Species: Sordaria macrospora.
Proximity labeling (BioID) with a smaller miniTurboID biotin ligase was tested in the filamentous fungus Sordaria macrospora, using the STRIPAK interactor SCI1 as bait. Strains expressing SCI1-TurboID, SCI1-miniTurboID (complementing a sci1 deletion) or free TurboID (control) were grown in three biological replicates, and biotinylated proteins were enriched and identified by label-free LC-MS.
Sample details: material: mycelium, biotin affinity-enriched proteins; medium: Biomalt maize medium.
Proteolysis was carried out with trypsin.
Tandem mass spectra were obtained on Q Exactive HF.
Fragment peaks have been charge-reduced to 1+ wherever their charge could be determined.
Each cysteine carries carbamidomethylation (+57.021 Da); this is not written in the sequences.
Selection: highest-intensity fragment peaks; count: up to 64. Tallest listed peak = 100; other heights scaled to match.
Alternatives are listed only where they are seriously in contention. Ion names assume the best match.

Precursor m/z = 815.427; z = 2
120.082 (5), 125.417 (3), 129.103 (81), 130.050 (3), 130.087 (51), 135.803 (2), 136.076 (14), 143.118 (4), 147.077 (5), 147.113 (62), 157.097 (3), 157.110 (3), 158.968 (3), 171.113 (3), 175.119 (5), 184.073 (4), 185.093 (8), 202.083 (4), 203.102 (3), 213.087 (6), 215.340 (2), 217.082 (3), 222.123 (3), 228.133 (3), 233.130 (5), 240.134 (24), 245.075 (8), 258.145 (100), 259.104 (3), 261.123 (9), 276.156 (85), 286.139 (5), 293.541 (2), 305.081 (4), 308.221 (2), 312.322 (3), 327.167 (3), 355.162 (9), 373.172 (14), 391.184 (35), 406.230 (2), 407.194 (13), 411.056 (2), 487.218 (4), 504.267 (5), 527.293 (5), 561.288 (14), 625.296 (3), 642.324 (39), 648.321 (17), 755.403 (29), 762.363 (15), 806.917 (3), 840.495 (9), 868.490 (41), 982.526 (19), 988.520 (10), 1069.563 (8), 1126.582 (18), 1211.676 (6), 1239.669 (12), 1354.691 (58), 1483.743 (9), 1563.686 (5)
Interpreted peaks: 129.103 y1-18 | 130.087 y1-17 | 143.118 int. GL-28 | 147.113 y1 | 171.113 int. GL | 184.073 int. NS-18 | 202.083 int. NS | 217.082 int. ED-28 | 228.133 int. IN | 245.075 int. ED | 258.145 y2-18 | 259.104 int. NSG | 276.156 y2 | 286.139 int. GLD | 373.172 y3-18 | 391.184 y3 | 504.267 y4 | 527.293 b4 | 561.288 y5 | 625.296 b5-17 | 642.324 b5 | 648.321 y6 | 755.403 b6 | 762.363 y7 | 806.917 parent-17^2+ | 840.495 a7 | 868.490 b7 | 982.526 b8 | 988.520 y9 | 1069.563 b9 | 1126.582 b10 | 1211.676 a11 | 1239.669 b11 | 1354.691 b12 | 1483.743 b13
Leading candidate: RLQEDLINSGLDEK
Match probability: 99%
Theoretical neutral mass: 1628.8370 Da
Cleavages seen: 10 of 13
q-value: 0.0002
Protein's organism: Sordaria macrospora
Neutral mass: 1628.839 Da